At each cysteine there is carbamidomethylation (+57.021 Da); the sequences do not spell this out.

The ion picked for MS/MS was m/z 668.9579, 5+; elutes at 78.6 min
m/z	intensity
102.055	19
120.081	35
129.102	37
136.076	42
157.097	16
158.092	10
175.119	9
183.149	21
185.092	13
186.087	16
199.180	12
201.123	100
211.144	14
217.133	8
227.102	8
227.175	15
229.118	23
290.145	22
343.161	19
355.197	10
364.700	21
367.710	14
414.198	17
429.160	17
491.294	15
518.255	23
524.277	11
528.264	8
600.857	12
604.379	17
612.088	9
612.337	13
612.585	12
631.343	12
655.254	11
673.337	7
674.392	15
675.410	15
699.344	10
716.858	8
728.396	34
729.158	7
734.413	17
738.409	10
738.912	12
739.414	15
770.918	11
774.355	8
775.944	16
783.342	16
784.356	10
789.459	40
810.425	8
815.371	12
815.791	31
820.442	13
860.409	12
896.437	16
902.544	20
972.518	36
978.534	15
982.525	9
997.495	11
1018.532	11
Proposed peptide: SPEDPEKLPIAKPNNAYEFGQIINALSTRK, 0.99
Mods: none
Monoisotopic mass: 3339.7463 Da
Precursor error: +2.0 ppm
Backbone bonds with an ion: 15 of 29
Source protein: Sperm-associated antigen 1 (SPAG1, Q07617)
Protein positions: 791-820
Observed mass: 3339.753 Da
Fragment assignments: 102.055 -> Imm-E, 120.081 -> Imm-F, 129.102 -> y1-H2O, 136.076 -> Imm-Y, 157.097 -> a2, 185.092 -> b2, 355.197 -> PEK internal, 429.160 -> b4, 491.294 -> y4, 600.857 -> y11++, 604.379 -> y5, 655.254 -> b6, 674.392 -> y12++, 675.410 -> y6, 738.912 -> y13++, 739.414 -> y13++ iso1, 783.342 -> b7, 789.459 -> y7, 820.442 -> y14++, 896.437 -> b8, 902.544 -> y8, 997.495 -> b18++, 1018.532 -> y18++

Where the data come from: The biological material was derived from Homo sapiens. Recorded for this sample: extract: whole proteome; method: triplex SILAC (light/medium/heavy), basic reversed-phase fractionation, Q Exactive; silac mix: light DMSO, medium lenalidomide 1 uM, heavy lenalidomide 10 uM; fraction: 01. For digestion, trypsin was used. The spectra were recorded with HCD fragmentation.